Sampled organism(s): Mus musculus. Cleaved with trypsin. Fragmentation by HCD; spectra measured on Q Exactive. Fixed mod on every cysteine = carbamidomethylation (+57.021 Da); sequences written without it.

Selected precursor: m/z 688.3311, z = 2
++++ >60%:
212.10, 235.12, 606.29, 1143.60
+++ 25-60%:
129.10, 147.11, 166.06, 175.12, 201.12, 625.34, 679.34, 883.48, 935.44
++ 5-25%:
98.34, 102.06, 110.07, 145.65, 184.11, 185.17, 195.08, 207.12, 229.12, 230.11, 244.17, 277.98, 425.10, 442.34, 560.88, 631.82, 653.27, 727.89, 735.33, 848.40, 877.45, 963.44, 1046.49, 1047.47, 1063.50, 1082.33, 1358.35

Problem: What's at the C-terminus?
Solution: K, that is, lysine.

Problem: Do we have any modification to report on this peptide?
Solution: The answer is no.

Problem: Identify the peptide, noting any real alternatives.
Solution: NPTQSLEPSMGSK (prob. 99%)

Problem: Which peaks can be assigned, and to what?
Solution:
- imm E, 102.06
- y1-H2O, 129.10
- y1, 147.11
- a2, 184.11
- b2-NH3, 195.08
- b2, 212.10
- y6, 606.29
- precursor-H2O++, 679.34
- y7, 735.33
- y8, 848.40
- y9, 935.44
- y10-NH3, 1046.49
- y10, 1063.50